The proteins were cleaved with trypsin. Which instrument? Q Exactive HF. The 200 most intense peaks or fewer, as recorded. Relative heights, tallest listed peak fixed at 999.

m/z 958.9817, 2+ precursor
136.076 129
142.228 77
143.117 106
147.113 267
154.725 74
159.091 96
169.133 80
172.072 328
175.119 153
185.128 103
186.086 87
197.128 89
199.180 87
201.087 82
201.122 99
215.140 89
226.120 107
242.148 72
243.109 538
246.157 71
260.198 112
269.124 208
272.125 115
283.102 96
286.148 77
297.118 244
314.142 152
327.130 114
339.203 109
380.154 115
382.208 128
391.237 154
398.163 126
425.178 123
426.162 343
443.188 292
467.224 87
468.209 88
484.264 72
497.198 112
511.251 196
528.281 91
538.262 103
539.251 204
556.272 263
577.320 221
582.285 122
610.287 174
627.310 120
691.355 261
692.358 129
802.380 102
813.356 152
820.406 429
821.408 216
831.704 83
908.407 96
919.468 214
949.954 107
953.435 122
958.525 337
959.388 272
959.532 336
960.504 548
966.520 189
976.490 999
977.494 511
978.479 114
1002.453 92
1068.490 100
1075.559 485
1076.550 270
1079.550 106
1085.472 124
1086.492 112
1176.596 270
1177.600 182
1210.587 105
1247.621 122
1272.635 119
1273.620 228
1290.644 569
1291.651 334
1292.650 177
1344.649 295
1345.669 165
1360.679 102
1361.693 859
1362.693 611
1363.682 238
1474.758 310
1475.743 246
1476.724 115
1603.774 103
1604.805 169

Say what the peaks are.
147.113 y1 +K; 260.198 y2 +I; 391.237 y3 +M; 577.320 y4 +W; 691.355 y5 +N; 820.406 y6 +E; 919.468 y7 +V; 976.490 y8 +G; 1075.559 y9 +V; 1176.596 y10 +T; 1290.644 y11 +N; 1361.693 y12 +A; 1474.758 y13 +I; 172.072 b2 +GN; 243.109 b3 +A; 314.142 b4 +A; 443.188 b5 +E; 556.272 b6 +I; 627.310 b7 +A; 802.380 y6-18; 1272.635 y11-18; 1273.620 y11-17; 1344.649 y12-17; 297.118 b4-17; 425.178 b5-18; 426.162 b5-17; 538.262 b6-18; 539.251 b6-17; 610.287 b7-17; 1079.550 b12-18; 286.148 a4; 185.128 internal IA; 186.086 internal NA; 201.087 internal AE; 201.122 internal TV; 272.125 internal AAE; 159.091 W immonium; 692.358 y5 M+1; 821.408 y6 M+1; 977.494 y8 M+1; 1177.600 y10 M+1; 1291.651 y11 M+1; 1292.650 y11 M+2; 1362.693 y12 M+1

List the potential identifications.
GNAAEIANTVGVENWMIK
Match confidence: near certain

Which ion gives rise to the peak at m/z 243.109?
m/z 243.109 is identified as b3, representing the first 3 residues (GNA), charge 1+.

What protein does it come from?
Hydroxyethylthiazole kinase (thiM, A0ABM5M2T7), residues 122 to 139.

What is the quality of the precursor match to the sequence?
Theoretical m/z = 958.9804, thus error = +1.4 ppm.

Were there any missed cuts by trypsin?
Missed cleavages: none.